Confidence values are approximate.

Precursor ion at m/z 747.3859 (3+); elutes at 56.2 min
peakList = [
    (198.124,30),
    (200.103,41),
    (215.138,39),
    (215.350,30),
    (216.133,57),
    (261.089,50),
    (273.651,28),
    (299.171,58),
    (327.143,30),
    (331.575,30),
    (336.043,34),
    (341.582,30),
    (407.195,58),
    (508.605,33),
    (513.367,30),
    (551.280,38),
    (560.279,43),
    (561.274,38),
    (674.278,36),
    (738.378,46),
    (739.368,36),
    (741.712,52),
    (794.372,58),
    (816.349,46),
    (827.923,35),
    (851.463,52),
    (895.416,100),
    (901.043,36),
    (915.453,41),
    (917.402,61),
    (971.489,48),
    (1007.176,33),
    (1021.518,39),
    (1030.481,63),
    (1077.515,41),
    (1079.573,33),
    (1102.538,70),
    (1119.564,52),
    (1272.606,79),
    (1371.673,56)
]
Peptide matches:
1) QAVITNELVEIITGATASKEM with a sodium ion in place of a proton (+21.982 Da) (unlocalised) (confidence 0.40)
Ions assigned: {"int(SK-H2O)": 198.12, "b2": 200.10, "int(IT)": 215.14, "int(SK)": 216.13, "y2-H2O": 261.09, "b3": 299.17, "y3": 407.20, "b7-H2O": 738.38, "b7-NH3": 739.37, "parent-NH3 3+": 741.71, "y8": 794.37, "b8-H2O": 851.46, "y9": 895.42, "y18 2+": 971.49, "b10-NH3": 1102.54, "b10": 1119.56, "y12": 1272.61, "y13": 1371.67}

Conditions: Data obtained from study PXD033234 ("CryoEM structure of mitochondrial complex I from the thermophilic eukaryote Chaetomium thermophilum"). Organism: Thermochaetoides thermophila. Mitochondrial complex I was purified from the thermophilic fungus Chaetomium thermophilum for a cryo-EM structure study. A single proteomic run checks the protein composition of the purified complex. Sample details: material: purified mitochondrial complex I. The digest was prepared with trypsin. Recorded with HCD fragmentation (instrument: Orbitrap Fusion Lumos).